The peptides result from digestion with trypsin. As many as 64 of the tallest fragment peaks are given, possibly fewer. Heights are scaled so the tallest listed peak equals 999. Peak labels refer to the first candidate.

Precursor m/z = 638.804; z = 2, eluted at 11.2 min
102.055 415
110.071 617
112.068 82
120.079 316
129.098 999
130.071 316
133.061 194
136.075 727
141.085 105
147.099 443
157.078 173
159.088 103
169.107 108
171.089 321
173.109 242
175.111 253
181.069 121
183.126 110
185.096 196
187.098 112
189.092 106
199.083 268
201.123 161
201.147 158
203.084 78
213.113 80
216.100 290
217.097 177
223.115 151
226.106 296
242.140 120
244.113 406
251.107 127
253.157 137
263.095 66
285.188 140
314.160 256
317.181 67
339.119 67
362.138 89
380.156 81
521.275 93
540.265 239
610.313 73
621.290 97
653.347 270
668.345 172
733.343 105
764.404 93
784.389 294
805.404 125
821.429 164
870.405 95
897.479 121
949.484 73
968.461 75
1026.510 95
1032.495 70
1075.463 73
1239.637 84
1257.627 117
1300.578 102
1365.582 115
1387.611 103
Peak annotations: y(5) at 540.265 | y(6) +L at 653.347 | y(7) +M at 784.389 | y(8) +L at 897.479 | y(9) +E at 1026.510 | b(2) +YS at 251.107 | b(3)-H2O at 362.138 | immonium E at 102.055 | immonium H at 110.071 | immonium Y at 136.075
Rank 1: YSELMLGGHNR
Estimated confidence: 0.75